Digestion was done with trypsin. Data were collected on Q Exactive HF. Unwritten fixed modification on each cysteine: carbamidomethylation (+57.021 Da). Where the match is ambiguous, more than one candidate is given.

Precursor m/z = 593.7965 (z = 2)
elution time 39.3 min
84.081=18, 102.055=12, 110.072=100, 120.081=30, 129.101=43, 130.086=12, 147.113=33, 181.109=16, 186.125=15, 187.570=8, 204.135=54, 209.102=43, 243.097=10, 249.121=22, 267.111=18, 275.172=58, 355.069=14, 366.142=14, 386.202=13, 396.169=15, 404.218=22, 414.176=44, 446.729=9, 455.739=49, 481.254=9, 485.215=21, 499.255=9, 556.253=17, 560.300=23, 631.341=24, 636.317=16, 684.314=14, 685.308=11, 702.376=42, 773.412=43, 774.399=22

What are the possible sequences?
FEHAAAGVEAGK, 99%

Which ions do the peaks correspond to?
84.081 = Imm-K-17, 102.055 = Imm-E, 110.072 = Imm-H, 120.081 = Imm-F, 129.101 = y1-18, 130.086 = y1-17, 147.113 = y1, 181.109 = int(HA-28), 186.125 = y2-18, 204.135 = y2, 209.102 = int(HA), 249.121 = a2, 267.111 = int(EH), 275.172 = y3, 386.202 = y4-18, 396.169 = b3-18, 404.218 = y4, 414.176 = b3, 446.729 = y10-18^2, 455.739 = y10^2, 485.215 = b4, 556.253 = b5, 560.300 = y6, 631.341 = y7, 684.314 = b7, 702.376 = y8, 773.412 = y9

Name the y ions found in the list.
y1, y2, y3, y4, y6, y7, y8, y9 and y10.

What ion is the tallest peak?
Peak m/z 110.072 -> Imm-H: the immonium ion of histidine.